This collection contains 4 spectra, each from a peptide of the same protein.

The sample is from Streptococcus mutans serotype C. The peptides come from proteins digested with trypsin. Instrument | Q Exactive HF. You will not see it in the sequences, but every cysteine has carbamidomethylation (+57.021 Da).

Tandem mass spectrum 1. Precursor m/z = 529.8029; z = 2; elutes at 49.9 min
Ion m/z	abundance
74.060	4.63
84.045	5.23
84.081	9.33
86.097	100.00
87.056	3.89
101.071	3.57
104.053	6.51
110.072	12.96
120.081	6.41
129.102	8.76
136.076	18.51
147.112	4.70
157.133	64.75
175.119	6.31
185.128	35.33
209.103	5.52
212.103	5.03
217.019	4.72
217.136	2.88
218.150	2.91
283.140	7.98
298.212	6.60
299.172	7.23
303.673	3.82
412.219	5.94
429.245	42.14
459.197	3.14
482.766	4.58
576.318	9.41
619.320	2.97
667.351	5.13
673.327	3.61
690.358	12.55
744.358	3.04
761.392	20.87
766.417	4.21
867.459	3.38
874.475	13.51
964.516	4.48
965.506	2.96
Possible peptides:
* AILANFPNAK [very high]
Peaks accounted for: 86.10 is imm. L/I | 157.13 is a2 | 429.25 is y4 | 185.13 is b2 | 761.39 is y7 | 874.48 is y8 | 690.36 is y6 | 576.32 is y5 | 84.08 is imm. K-17 | 129.10 is y1-18 | 283.14 is internal PNA | 299.17 is internal LAN | 298.21 is b3 | 120.08 is imm. F | 412.22 is y4-17 | 212.10 is internal PN | 147.11 is y1 | 87.06 is imm. N | 673.33 is y6-17 | 218.15 is y2
Likely interfering peptide: HAYSYTAIMNPTVNSYKR (4+, m/z 529.76): 175.12 is y1 | 209.10 is b2 | 459.20 is b4 | 667.35 is y5 | 766.42 is y6 | 964.52 is y8

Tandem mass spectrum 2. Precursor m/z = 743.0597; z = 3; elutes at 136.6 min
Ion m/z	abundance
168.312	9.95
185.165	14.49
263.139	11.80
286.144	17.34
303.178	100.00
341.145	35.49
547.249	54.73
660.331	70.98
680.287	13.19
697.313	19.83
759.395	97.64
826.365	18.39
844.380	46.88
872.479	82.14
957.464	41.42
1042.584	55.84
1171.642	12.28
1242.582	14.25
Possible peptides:
* QEPQDVFIVEGILVLEDQR [very high]
Peaks accounted for: 303.18 is y2 | 759.40 is y6 | 872.48 is y7 | 660.33 is y5 | 1042.58 is y9 | 547.25 is y4 | 844.38 is b7 | 957.46 is b8 | 341.15 is internal PQD | 697.31 is b6 | 826.37 is b7-18 | 1242.58 is b11 | 680.29 is b6-17 | 1171.64 is y10

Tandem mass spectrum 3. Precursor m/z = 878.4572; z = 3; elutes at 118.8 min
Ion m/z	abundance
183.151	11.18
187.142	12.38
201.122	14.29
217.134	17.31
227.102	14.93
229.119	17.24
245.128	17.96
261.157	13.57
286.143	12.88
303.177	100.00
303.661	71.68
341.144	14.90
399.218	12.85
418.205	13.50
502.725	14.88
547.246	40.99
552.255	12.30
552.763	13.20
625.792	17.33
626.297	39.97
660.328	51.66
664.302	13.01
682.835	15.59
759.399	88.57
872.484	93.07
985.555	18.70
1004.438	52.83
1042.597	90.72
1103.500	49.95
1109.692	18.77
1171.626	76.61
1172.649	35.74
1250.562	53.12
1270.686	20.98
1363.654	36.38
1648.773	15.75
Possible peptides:
* SYRQEPQDVFIVEGILVLEDQR [very high]
Peaks accounted for: 303.18 is y2 | 872.48 is y7 | 1042.60 is y9 | 759.40 is y6 | 1171.63 is y10 | 1250.56 is b10 | 1004.44 is b8 | 660.33 is y5 | 1103.50 is b9 | 547.25 is y4 | 1363.65 is b11 | 1270.69 is y11 | 985.56 is y8 | 625.79 is b10^2 | 229.12 is internal VE | 1648.77 is b14 | 227.10 is internal EP | 341.14 is internal PQD | 502.73 is b8^2 | 201.12 is internal VE-28 | 261.16 is internal FI | 418.21 is y3 | 664.30 is b5 | 552.26 is b9^2

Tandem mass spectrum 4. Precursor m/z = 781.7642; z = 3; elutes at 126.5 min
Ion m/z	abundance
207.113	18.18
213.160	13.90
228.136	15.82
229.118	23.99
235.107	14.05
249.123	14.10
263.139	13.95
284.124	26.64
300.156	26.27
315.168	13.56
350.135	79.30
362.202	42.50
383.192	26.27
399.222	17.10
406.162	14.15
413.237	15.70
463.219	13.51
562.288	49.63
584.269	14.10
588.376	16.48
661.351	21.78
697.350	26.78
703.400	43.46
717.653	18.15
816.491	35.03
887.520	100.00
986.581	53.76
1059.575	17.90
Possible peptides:
* YADIVVPEGVSNLVAIDLINTK [very high]
Peaks accounted for: 887.52 is y8 | 350.14 is b3 | 986.58 is y9 | 562.29 is b5 | 703.40 is y6 | 362.20 is y3 | 816.49 is y7 | 284.12 is internal PEG | 300.16 is internal ADI | 383.19 is internal VPEG | 229.12 is internal DI | 661.35 is b6 | 207.11 is a2 | 399.22 is internal ADIV | 588.38 is y5 | 228.14 is internal NL | 413.24 is internal AIDL | 584.27 is internal PEGVSN | 235.11 is b2 | 213.16 is internal IV | 315.17 is internal SNL | 463.22 is b4

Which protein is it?
Uridine kinase (udk, Q8DTG1).

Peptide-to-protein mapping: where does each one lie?
AILANFPNAK (24-33), SYRQEPQDVFIVEGILVLEDQR (99-120), QEPQDVFIVEGILVLEDQR (102-120), YADIVVPEGVSNLVAIDLINTK (179-200).

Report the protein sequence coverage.
26% of the sequence (54 out of 209 residues).